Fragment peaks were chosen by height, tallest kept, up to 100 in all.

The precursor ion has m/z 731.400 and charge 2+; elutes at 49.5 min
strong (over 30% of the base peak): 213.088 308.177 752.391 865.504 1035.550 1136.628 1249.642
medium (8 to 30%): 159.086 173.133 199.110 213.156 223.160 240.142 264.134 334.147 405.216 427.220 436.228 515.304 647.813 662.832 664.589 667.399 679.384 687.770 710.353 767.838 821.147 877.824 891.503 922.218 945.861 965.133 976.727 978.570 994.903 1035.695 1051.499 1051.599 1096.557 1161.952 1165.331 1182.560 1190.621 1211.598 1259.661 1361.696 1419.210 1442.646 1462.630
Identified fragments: 752.391 [y6+] | 865.504 [y7+ +L] | 978.570 [y8+ +I] | 1136.628 [y10+ +TG] | 213.088 [b2+ +DP] | 427.220 [b4+ +LT] | 1211.598 [b11-NH3+] | 405.216 [internal LYQ]
ID: DPLTGILYQINSK
Match confidence: high
Molecular formula: C66H108N16O21
Calculated monoisotopic mass: 1460.7875 Da
Intensity explained: 28%
Cleavages seen: 6 of 12
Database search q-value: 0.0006
From protein: Macrophage mannose receptor 1 (Mrc1, Q61830)
Taxon: Mus musculus
Precursor neutral mass: 1460.785 Da

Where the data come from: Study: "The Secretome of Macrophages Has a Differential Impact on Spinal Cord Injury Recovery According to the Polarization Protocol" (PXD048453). The sample was obtained from Mus musculus. Recorded for this sample: strain: C57BL/6; material: secretome (conditioned medium) of spleen-derived macrophages; medium: RPMI with 1% penicillin-streptomycin (serum-free, 12 h conditioning). The protein sample was treated with trypsin for digestion. Analysis was carried out on TripleTOF 6600.